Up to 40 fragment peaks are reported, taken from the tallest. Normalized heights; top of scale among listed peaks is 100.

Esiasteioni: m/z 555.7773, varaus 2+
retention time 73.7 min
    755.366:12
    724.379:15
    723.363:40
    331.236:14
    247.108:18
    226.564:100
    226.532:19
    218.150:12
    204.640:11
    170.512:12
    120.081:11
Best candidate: (pyro)-QYINYDLAK
Reliability: 0.90
Elemental formula: C52H75N11O16 | Theoretical neutral mass: 1109.5393 Da | Cleavages seen: 3 of 8 | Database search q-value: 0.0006 | Neutral mass: 1109.540 Da | Residues the ladder does not order: Q1-I3, N4-D6, A8-K9
Ions assigned:
218.15  y2
247.11  a2
331.24  y3
723.36  y6

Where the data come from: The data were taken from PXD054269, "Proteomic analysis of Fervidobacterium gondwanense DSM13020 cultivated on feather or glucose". The specimen is from Fervidobacterium gondwanense DSM 13020. Conditions of this sample: strain: DSM 13020; genome: CP126501. Proteolytic enzyme: trypsin. MS/MS acquired on Orbitrap Exploris 480.